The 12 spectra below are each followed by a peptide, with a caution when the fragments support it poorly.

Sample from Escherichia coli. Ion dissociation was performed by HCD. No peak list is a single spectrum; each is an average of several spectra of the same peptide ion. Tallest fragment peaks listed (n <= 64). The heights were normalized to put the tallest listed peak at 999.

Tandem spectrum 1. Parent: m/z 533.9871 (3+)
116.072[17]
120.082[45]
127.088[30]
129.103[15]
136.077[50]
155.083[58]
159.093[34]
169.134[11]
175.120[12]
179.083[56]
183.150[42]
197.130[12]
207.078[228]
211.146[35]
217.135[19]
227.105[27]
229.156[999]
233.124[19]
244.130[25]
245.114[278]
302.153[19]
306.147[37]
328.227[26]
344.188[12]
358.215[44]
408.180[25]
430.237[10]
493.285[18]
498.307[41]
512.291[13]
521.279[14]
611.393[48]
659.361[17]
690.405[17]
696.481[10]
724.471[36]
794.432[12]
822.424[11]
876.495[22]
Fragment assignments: {"127.09": "b2-17(2+)", "129.10": "y1-18", "159.09": "Imm-W", "229.16": "y2-17", "344.19": "ETL internal", "430.24": "y7-17(2+)", "498.31": "b4", "611.39": "b5", "690.41": "y6", "696.48": "a6", "724.47": "b6", "876.50": "y7"}
Sequences that fit:
1) RILDLIWETLTVK - 90%

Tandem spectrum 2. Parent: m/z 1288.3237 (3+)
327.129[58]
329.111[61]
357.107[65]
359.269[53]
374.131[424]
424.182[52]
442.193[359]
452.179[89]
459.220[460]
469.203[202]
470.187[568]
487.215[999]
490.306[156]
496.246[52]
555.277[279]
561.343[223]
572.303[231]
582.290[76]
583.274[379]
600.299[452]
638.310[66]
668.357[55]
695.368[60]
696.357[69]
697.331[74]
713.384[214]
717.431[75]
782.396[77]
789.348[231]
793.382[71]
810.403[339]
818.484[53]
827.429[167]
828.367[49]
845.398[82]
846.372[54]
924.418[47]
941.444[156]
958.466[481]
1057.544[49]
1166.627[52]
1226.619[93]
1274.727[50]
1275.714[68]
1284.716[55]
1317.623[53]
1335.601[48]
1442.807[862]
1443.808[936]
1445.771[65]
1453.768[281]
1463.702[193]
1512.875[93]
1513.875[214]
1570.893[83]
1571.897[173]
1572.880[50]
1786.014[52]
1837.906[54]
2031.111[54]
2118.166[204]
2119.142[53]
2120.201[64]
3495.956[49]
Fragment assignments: {"357.11": "b4-17", "359.27": "y3", "374.13": "b4", "459.22": "a5", "469.20": "b5-18", "470.19": "b5-17", "487.22": "b5", "490.31": "y4", "561.34": "y5", "572.30": "a6", "582.29": "b6-18", "583.27": "b6-17", "600.30": "b6", "695.37": "b7-18", "696.36": "b7-17", "713.38": "b7", "717.43": "y7", "810.40": "b8-17", "818.48": "y8", "827.43": "b8", "941.44": "b9-17", "958.47": "b9", "1275.71": "y13", "1443.81": "y15", "1571.90": "y16", "1572.88": "y16 M+1", "1786.01": "y18", "2031.11": "y21", "2118.17": "y22", "2119.14": "y22 M+1"}
Sequences that fit:
1) SGDNIILNMPNNVTFDSSSATLKPAGAN[Deamidated]TLTGVAMVLK - 80%
2) SGDNIILNMPNN[Deamidated]VTFDSSSATLKPAGANTLTGVAMVLK - 5%
3) SGDNIILNMPN[Deamidated]NVTFDSSSATLKPAGANTLTGVAMVLK - 5%
The peaks do not settle the modification site.

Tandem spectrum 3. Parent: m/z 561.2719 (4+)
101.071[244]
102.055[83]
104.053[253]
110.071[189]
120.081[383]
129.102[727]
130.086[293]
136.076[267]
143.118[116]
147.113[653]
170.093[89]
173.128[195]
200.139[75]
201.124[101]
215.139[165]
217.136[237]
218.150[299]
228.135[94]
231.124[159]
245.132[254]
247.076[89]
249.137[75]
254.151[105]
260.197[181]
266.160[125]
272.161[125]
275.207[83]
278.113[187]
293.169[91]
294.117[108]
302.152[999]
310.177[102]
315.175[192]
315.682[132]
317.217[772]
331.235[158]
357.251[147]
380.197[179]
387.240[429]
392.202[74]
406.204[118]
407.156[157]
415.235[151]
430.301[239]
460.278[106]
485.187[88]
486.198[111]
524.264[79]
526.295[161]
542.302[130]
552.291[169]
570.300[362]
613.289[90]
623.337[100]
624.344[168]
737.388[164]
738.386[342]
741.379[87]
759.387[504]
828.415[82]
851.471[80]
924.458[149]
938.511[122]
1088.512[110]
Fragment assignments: {"102.06": "Imm-E", "104.05": "Imm-M", "129.10": "y1-18", "130.09": "y1-17", "147.11": "y1", "275.21": "y2", "315.18": "b3", "380.20": "y6(2+)", "485.19": "PEEE internal", "486.20": "PAADM internal", "542.30": "a6", "552.29": "b6-18", "570.30": "b6", "613.29": "PEEEK internal", "738.39": "b8", "741.38": "y6-18", "759.39": "y6", "924.46": "b10", "1088.51": "y9"}
Sequences that fit:
1) SARPGTPAADMVDDVPEEEKK - 90%

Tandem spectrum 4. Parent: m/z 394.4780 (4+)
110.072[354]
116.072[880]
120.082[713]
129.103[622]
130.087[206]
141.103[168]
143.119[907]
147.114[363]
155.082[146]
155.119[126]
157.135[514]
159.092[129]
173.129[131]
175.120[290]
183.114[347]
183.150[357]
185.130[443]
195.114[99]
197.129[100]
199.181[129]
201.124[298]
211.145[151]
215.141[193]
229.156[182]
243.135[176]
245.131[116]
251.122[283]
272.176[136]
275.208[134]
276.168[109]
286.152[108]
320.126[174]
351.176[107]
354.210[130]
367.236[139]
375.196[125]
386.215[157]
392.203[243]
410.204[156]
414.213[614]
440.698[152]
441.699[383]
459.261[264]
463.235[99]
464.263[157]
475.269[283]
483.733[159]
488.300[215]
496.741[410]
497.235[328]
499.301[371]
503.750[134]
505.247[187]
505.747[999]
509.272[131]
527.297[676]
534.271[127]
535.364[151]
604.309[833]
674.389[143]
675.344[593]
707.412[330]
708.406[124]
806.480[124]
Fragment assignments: {"120.08": "Imm-F", "129.10": "y1-18", "130.09": "y1-17", "147.11": "y1", "275.21": "y2", "286.15": "b2", "320.13": "GDF internal", "354.21": "y6(2+)", "386.22": "a3", "414.21": "b3", "459.26": "y8-18(2+)", "499.30": "a4", "527.30": "b4", "535.36": "y4", "707.41": "y6", "708.41": "y6 M+1", "806.48": "y7"}
Sequences that fit:
1) REQLLEVGDFLKK - 99%

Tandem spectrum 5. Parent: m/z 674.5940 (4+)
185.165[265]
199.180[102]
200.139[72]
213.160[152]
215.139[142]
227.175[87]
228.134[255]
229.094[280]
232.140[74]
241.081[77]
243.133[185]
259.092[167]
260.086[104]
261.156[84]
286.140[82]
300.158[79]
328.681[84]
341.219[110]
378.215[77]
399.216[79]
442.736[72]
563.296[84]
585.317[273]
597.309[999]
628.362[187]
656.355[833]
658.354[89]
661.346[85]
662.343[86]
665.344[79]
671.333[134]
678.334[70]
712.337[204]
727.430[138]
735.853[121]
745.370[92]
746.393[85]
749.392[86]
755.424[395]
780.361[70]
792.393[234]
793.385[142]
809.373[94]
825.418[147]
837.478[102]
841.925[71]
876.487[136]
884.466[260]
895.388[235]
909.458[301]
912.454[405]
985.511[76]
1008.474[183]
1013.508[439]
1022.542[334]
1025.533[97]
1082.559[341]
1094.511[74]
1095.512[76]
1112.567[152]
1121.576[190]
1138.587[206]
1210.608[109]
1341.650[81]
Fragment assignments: {"185.17": "VI-28 internal", "213.16": "VI internal", "215.14": "IE-28 internal", "241.08": "EE-18 internal", "243.13": "IE internal", "259.09": "EE internal", "286.14": "PTS internal", "300.16": "AVE internal", "328.68": "b6(2+)", "378.22": "b7(2+)", "442.74": "b8(2+)", "585.32": "b5", "597.31": "y5", "628.36": "a6", "656.36": "b6", "671.33": "y12(2+)", "712.34": "y6", "727.43": "a7", "735.85": "y13(2+)", "755.42": "b7", "792.39": "y14(2+)", "825.42": "y7", "841.93": "y15(2+)", "884.47": "b8", "912.45": "y8", "985.51": "a9", "1013.51": "b9", "1025.53": "y9", "1082.56": "y10", "1112.57": "b10", "1210.61": "y11", "1341.65": "y12"}
Sequences that fit:
1) RISPMAVEEVIEMQGLSLDPTSHR - 99%

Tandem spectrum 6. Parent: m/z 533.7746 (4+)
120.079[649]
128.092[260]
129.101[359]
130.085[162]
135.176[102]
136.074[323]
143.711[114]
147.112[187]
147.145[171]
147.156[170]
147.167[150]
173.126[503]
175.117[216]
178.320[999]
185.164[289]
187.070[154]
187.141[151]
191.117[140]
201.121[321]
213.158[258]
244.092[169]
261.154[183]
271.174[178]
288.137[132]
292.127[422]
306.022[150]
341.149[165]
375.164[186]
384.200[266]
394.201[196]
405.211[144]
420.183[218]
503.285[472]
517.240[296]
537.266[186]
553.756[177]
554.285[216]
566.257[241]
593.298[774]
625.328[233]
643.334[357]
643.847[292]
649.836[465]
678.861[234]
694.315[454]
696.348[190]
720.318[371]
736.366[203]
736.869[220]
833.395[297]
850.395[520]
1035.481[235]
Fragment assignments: {"129.10": "y1-18", "130.09": "y1-17", "147.11": "y1", "173.13": "a2", "201.12": "b2", "261.15": "y2", "553.76": "y11(2+)", "554.29": "b7-18", "566.26": "y5", "625.33": "b8-18", "643.33": "b8", "694.32": "y6", "736.37": "y16-18(2+)", "736.87": "y16-18(2+) M+1", "850.40": "y8", "1035.48": "y10"}
Sequences that fit:
1) SLATAAGAVAGGVAGQGVQSAM[Oxidation]NK - 90%

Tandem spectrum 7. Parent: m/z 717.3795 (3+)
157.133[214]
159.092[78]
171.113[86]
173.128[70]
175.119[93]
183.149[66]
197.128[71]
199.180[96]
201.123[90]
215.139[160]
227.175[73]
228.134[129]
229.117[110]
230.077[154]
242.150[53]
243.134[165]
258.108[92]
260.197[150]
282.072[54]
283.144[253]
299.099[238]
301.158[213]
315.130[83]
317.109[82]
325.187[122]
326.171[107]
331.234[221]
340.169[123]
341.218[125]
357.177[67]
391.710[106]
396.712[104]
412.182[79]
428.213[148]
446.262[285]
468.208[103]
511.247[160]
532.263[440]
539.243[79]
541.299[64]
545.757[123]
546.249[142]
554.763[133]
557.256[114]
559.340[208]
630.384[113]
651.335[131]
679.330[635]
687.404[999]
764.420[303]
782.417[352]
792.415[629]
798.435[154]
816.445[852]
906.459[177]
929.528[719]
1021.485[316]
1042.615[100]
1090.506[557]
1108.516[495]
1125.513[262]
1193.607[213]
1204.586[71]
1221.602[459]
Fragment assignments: {"173.13": "SL-28 internal", "199.18": "LL-28 internal", "201.12": "SL internal", "215.14": "LE-28 internal", "227.18": "LL internal", "228.13": "IN internal", "229.12": "ID internal", "230.08": "ND internal", "242.15": "GAI internal", "243.13": "LE internal", "258.11": "EGA internal", "260.20": "y2", "299.10": "NDS-18 internal", "317.11": "NDS internal", "331.23": "y3", "340.17": "b5(2+)", "357.18": "GAID internal", "396.71": "b6(2+)", "446.26": "y4", "511.25": "b8(2+)", "532.26": "b4", "545.76": "b9-18(2+)", "546.25": "b9-17(2+)", "554.76": "b9(2+)", "559.34": "y5", "630.38": "y6", "651.34": "a5", "679.33": "b5", "687.40": "y7", "764.42": "a6", "792.42": "b6", "798.44": "y8-18", "816.45": "y8", "906.46": "b7", "929.53": "y9", "1021.49": "b8", "1042.62": "y10", "1090.51": "b9-18", "1108.52": "b9", "1193.61": "a10", "1204.59": "b10-17", "1221.60": "b10"}
Sequences that fit:
1) RFNNFINDSLLEGAIDALK - 99%

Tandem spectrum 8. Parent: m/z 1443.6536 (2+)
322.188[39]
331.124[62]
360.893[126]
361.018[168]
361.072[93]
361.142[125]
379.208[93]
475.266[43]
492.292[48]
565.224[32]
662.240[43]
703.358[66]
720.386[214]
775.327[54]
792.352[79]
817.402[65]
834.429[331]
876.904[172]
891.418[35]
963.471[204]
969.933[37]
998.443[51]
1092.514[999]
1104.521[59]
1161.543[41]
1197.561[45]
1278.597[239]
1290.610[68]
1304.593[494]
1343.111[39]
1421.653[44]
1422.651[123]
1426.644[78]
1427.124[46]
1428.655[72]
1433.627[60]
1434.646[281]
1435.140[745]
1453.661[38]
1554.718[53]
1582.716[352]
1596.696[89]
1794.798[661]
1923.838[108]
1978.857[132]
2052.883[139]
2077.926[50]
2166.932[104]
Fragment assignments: {"322.19": "y2", "331.12": "b3", "379.21": "y3", "475.27": "y4-17", "492.29": "y4", "565.22": "b5", "662.24": "b6-17", "703.36": "y6-17", "720.39": "y6", "775.33": "b7-17", "792.35": "b7", "817.40": "y7-17", "834.43": "y7", "876.90": "y14(2+)", "891.42": "b8", "963.47": "y8", "969.93": "y16(2+)", "998.44": "y17(2+)", "1092.51": "y9", "1104.52": "y19(2+)", "1161.54": "y20(2+)", "1278.60": "y22(2+)", "1290.61": "b12", "1304.59": "y11", "1343.11": "y23(2+)", "1433.63": "y12", "1434.65": "parent-18(2+)", "1435.14": "parent-17(2+)", "1453.66": "b13", "1554.72": "a14", "1582.72": "b14", "1596.70": "y13", "1794.80": "b16", "1923.84": "b17", "1978.86": "y17-17", "2052.88": "b18", "2077.93": "y18-17", "2166.93": "b19"}
Sequences that fit:
1) SNEYANLVGGERYEPDEENPMLGFR - 99%

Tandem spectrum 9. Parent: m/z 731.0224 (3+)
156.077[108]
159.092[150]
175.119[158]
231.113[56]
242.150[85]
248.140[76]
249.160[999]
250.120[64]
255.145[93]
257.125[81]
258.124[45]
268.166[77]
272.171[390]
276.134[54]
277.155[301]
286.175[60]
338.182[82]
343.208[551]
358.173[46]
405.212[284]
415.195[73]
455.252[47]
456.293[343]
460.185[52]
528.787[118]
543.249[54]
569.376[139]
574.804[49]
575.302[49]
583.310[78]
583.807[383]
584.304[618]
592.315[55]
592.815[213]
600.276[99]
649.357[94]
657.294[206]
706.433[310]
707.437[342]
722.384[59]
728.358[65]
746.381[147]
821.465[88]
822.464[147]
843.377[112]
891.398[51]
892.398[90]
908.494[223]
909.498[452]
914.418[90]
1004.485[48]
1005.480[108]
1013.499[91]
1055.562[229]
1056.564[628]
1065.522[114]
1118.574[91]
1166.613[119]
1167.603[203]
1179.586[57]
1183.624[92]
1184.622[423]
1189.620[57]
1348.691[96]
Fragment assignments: {"156.08": "y1", "159.09": "Imm-W", "257.13": "y2", "358.17": "y3", "415.20": "y4", "543.25": "y6", "600.28": "y7", "657.29": "y8", "746.38": "b7", "843.38": "y9", "914.42": "y10", "1348.69": "b13"}
Sequences that fit:
1) RISNSTSPTSFVAWGGGAGTTH - 90%

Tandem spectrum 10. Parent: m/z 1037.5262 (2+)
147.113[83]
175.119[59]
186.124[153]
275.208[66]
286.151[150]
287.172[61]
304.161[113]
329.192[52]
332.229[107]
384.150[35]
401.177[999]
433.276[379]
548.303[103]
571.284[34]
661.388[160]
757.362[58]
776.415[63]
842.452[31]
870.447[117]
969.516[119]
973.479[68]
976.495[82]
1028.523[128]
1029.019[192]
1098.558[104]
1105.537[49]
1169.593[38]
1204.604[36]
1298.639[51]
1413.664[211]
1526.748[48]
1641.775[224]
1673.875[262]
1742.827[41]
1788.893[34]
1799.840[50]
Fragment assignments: {"147.11": "y1", "186.12": "GK internal", "275.21": "y2", "286.15": "b2", "287.17": "TGK internal", "332.23": "y3", "384.15": "b3-17", "401.18": "b3", "433.28": "y4", "548.30": "y5", "571.28": "b5", "661.39": "y6", "757.36": "b6", "776.42": "y7", "842.45": "a7", "870.45": "b7", "969.52": "b8", "976.50": "y9", "1028.52": "parent-18(2+)", "1029.02": "parent-17(2+)", "1098.56": "b9", "1105.54": "y10", "1169.59": "b10", "1204.60": "y11", "1298.64": "b11", "1413.66": "b12", "1526.75": "b13", "1641.78": "b14", "1673.88": "y15", "1742.83": "b15", "1788.89": "y16", "1799.84": "b16"}
Sequences that fit:
1) REN[Deamidated]GLWIVEAEDIDTGKK - 99%

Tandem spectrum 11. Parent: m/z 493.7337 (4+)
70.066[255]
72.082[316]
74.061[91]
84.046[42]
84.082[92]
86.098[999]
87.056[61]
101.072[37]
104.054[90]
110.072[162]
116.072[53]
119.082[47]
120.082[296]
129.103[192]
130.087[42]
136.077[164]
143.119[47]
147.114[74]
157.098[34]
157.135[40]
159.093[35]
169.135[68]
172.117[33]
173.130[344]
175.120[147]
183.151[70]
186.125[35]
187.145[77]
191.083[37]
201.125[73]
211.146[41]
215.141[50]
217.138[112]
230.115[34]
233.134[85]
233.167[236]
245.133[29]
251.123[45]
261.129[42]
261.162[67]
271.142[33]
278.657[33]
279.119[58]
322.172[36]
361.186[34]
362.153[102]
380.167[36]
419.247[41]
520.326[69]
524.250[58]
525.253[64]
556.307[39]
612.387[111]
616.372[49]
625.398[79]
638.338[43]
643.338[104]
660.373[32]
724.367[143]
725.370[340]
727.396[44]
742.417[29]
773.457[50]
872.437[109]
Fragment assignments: {"72.08": "Imm-V", "84.05": "Imm-Q-17", "86.10": "Imm-L/I", "87.06": "Imm-N", "101.07": "Imm-Q", "104.05": "Imm-M", "110.07": "Imm-H", "136.08": "Imm-Y", "159.09": "Imm-W", "173.13": "a2", "175.12": "y1", "201.13": "b2", "217.14": "LM-28 internal", "245.13": "LM internal", "278.66": "y4(2+)", "322.17": "y5(2+)", "419.25": "y3", "556.31": "y4", "643.34": "y5"}
Sequences that fit:
1) SLYWHQDNDAVSHLMR - 90%

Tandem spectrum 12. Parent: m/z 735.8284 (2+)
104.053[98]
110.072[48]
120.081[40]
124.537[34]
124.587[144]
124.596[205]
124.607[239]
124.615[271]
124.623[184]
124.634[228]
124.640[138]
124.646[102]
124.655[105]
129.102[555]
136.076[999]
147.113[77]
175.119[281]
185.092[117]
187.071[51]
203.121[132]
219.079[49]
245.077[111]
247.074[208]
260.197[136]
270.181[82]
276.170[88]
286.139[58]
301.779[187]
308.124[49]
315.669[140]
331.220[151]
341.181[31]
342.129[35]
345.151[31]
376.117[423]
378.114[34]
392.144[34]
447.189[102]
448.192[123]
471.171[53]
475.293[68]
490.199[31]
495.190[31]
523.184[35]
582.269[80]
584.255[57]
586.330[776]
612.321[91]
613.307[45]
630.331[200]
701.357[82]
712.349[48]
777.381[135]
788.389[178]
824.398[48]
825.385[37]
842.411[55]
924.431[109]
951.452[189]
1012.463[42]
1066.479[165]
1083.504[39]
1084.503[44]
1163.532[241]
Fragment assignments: {"136.08": "Imm-Y", "175.12": "y1", "308.12": "b3", "582.27": "y10(2+)", "586.33": "y5", "701.36": "y6", "788.39": "y7", "951.45": "y8", "1066.48": "y9", "1163.53": "y10"}
Sequences that fit:
1) SGYPDYSDPSNIR - 99%